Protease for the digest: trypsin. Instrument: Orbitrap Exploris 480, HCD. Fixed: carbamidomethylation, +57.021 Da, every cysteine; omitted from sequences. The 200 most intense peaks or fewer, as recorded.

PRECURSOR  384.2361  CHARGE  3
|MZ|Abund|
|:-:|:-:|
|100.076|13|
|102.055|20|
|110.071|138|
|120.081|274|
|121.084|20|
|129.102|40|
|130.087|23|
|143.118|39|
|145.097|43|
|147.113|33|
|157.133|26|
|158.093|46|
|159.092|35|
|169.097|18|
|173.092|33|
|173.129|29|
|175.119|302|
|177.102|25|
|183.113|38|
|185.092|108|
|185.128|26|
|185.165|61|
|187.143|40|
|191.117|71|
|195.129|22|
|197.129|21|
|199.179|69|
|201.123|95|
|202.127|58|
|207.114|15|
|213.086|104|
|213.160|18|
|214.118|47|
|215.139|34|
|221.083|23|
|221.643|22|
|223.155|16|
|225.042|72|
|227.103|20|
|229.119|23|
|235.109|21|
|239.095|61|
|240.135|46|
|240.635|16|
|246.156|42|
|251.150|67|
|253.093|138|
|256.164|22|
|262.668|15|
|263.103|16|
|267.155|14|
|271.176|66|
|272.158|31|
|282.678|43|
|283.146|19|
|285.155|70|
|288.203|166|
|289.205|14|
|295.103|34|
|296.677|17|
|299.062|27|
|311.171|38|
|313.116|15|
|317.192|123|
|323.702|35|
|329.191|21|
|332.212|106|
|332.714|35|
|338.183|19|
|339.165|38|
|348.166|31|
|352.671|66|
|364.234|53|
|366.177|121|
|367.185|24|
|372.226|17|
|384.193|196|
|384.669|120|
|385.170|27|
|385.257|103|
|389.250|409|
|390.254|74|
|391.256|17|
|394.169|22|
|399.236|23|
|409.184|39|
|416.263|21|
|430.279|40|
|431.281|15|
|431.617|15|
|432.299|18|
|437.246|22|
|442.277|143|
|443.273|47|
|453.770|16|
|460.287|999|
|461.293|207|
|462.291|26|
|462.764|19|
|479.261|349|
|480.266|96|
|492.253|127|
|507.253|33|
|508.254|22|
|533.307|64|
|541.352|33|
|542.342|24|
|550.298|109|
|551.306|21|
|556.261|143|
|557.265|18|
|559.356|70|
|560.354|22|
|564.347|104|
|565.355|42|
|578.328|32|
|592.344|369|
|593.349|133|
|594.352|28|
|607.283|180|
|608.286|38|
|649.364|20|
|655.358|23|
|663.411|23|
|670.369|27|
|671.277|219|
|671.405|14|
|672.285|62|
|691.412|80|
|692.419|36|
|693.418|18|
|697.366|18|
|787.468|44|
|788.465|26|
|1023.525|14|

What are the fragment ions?
175.119 y1 +R, 288.203 y2 +L, 389.250 y3 +T, 195.129 y3++, 460.287 y4 +A, 559.356 y5 +V, 787.468 y7 +DL, 462.764 y8++ +H, 364.234 b3 +LLH, 479.261 b4 +D, 240.135 b4++, 592.344 b5 +L, 296.677 b5++, 691.412 b6 +V, 158.093 y1-NH3, 271.176 y2-NH3, 372.226 y3-NH3, 442.277 y4-H2O, 221.643 y4-H2O++, 199.179 a2, 564.347 a5, 145.097 internal AT-CO, 173.092 internal AT, 185.165 internal LV-CO, 187.143 internal TL-CO, 197.129 internal TL-H2O, 201.123 internal DL-CO, 213.160 internal LV, 215.139 internal TL, 223.155 internal LH-CO, 229.119 internal DL, 251.150 internal LH, 253.093 internal HD, 272.158 internal VAT, 366.177 internal LHD, 110.071 imm(H), 240.635 b4++ isotope, 289.205 y2 isotope, 390.254 y3 isotope, 391.256 y3 2nd isotope, 461.293 y4 isotope, 480.266 b4 isotope, 560.354 y5 isotope, 565.355 a5 isotope, 593.349 b5 isotope, 594.352 b5 2nd isotope, 692.419 b6 isotope, 693.418 b6 2nd isotope, 788.465 y7 isotope

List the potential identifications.
1. LLHDLVATLR, near certain